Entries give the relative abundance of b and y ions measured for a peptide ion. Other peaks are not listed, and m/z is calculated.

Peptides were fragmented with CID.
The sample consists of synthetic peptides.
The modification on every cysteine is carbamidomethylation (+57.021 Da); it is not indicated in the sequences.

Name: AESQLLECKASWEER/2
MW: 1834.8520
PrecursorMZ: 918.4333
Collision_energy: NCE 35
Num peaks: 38
288.119 1 b3
304.162 11 y2
416.178 4 b4
433.204 8 y3
453.227 1 y7^2+
529.262 9 b5
530.261 1 b9^2+
533.243 1 y8^2+
565.779 1 b10^2+
597.764 6 y9^2+
609.295 1 b11^2+
619.283 16 y4
642.346 7 b6
654.306 5 y10^2+
702.335 2 b12^2+
706.315 52 y5
710.848 15 y11^2+
766.856 13 b13^2+
771.388 10 b7
774.877 5 y12^2+
777.353 63 y6
818.393 72 y13^2+
831.377 1 b14^2+
882.915 7 y14^2+
905.448 25 y7
931.419 5 b8
1059.514 5 b9
1065.478 86 y8
1130.551 26 b10
1194.521 100 y9
1217.583 9 b11
1307.605 73 y10
1403.662 6 b12
1420.689 20 y11
1532.705 12 b13
1548.748 1 y12
1635.780 2 y13
1661.748 6 b14

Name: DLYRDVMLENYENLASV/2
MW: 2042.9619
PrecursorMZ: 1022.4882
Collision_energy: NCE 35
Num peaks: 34
389.239 2 y4
392.182 1 b3
503.282 5 y5
548.283 4 b4
568.276 1 b9^2+
625.298 1 b10^2+
632.325 5 y6
663.310 5 b5
762.378 22 b6
771.351 3 b12^2+
795.388 6 y7
826.901 3 y14^2+
828.372 12 b13^2+
884.914 100 b14^2+
893.419 38 b7
908.433 10 y15^2+
909.431 24 y8
920.433 81 b15^2+
963.949 52 b16^2+
964.975 22 y16^2+
1006.503 57 b8
1038.474 5 y9
1135.545 49 b9
1151.558 17 y10
1249.588 13 b10
1282.598 12 y11
1381.667 3 y12
1412.651 15 b11
1496.694 1 y13
1541.694 12 b12
1652.795 1 y14
1655.737 4 b13
1768.821 6 b14
1839.858 2 b15

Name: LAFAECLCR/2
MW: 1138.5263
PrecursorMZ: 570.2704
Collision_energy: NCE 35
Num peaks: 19
175.119 3 y1
185.128 5 b2
332.197 11 b3
335.150 14 y2
369.157 2 y5^2+
403.234 8 b4
404.676 1 y6^2+
448.234 9 y3
478.210 100 y7^2+
513.728 10 y8^2+
532.277 8 b5
608.264 30 y4
692.307 5 b6
737.307 44 y5
805.391 8 b7
808.344 40 y6
955.412 36 y7
965.422 6 b8
1026.450 3 y8

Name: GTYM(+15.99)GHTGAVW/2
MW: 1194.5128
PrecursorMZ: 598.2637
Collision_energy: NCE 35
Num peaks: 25
205.097 32 y1
304.166 14 y2
322.140 1 b3
332.131 1 b6^2+
335.669 1 y6^2+
364.180 1 y7^2+
375.203 1 y3
382.655 1 b7^2+
411.166 1 b8^2+
432.224 1 y4
437.697 1 y8^2+
469.175 4 b4
496.219 22 b10^2+
519.229 22 y9^2+
526.197 1 b5
533.272 5 y5
663.255 5 b6
670.331 1 y6
727.352 8 y7
764.303 3 b7
821.325 2 b8
874.388 8 y8
892.362 19 b9
991.430 100 b10
1037.451 2 y9

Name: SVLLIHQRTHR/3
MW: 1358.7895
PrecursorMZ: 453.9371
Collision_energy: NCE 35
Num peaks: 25
156.593 1 y2^2+
175.119 2 y1
187.108 11 b2
207.116 1 y3^2+
285.167 1 y4^2+
300.192 8 b3
312.178 1 y2
332.213 1 b6^2+
349.196 8 y5^2+
396.242 1 b7^2+
413.226 4 y3
413.276 4 b4
417.726 13 y6^2+
474.268 32 y7^2+
474.293 32 b8^2+
526.360 1 b5
530.810 31 y8^2+
569.327 1 y4
587.352 100 y9^2+
593.346 5 b10^2+
636.886 1 y10^2+
663.419 1 b6
791.477 1 b7
834.444 1 y6
1048.626 1 b9

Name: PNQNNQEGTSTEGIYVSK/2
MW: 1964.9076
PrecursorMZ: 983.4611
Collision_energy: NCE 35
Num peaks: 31
333.213 13 y3
340.162 8 b3
454.204 8 b4
492.256 1 y9^2+
496.277 75 y4
568.247 10 b5
609.361 7 y5
666.382 49 y6
696.306 12 b6
795.425 25 y7
825.349 21 b7
877.913 15 y16^2+
882.370 4 b8
896.472 21 y8
934.935 1 y17^2+
983.504 1 y9
1070.450 8 b10
1084.552 20 y10
1141.573 100 y11
1171.497 4 b11
1270.616 57 y12
1300.540 17 b12
1357.562 11 b13
1398.675 13 y13
1470.646 32 b14
1512.718 20 y14
1626.761 19 y15
1633.709 12 b15
1732.777 13 b16
1754.819 2 y16
1819.809 3 b17